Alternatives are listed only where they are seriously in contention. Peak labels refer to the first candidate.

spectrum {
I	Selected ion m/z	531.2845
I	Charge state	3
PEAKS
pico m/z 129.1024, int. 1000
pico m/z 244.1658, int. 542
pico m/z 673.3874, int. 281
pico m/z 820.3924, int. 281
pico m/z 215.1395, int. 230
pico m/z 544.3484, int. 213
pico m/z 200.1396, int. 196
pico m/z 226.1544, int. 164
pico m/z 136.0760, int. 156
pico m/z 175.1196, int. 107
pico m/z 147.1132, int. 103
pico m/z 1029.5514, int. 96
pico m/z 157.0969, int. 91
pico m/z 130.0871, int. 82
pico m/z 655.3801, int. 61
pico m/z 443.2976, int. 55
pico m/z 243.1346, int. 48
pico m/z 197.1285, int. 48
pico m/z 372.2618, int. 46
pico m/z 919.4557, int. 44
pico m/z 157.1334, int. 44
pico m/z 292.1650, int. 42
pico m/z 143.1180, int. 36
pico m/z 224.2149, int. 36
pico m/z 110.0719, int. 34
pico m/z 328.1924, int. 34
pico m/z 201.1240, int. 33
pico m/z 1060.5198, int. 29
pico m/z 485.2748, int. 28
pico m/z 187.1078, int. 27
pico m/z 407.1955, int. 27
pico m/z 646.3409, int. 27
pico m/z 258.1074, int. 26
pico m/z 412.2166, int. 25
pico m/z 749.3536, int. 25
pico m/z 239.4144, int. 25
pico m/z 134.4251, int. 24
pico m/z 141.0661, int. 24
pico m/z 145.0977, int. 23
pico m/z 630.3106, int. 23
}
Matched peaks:
- 147.1132: y1
- 244.1658: y2
- 372.2618: y3
- 443.2976: y4
- 544.3484: y5
- 673.3874: y6
- 1029.5514: y10
- 157.0969: b2
- 749.3536: b7
- 820.3924: b8
- 919.4557: b9
- 130.0871: y1-NH3
- 226.1544: y2-H2O
- 655.3801: y6-H2O
- 328.1924: y6-H2O++
- 129.1024: a2
- 200.1396: AK internal
- 258.1074: GEA internal
- 292.1650: YK internal
- 407.1955: DYK internal
- 136.0760: imm(Y)
First choice: VGDYKGEAVETAKPK
Assignment confidence: 0.99
Lower-ranked matches: none
Mods: none
Elemental formula: C70H114N18O24
Mass error: +4.0 ppm
Observed mass: 1590.832 Da

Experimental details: Organism(s): Verticillium dahliae JR2. Experimental condition: strain: JR2; material: mycelium; medium: potato dextrose medium; time: 5 days growth; extract: GFP-Trap pull-down eluate. Protease used: trypsin. What were the spectra measured on? Q Exactive HF. Fragment peaks have been charge-reduced to 1+ wherever their charge could be determined.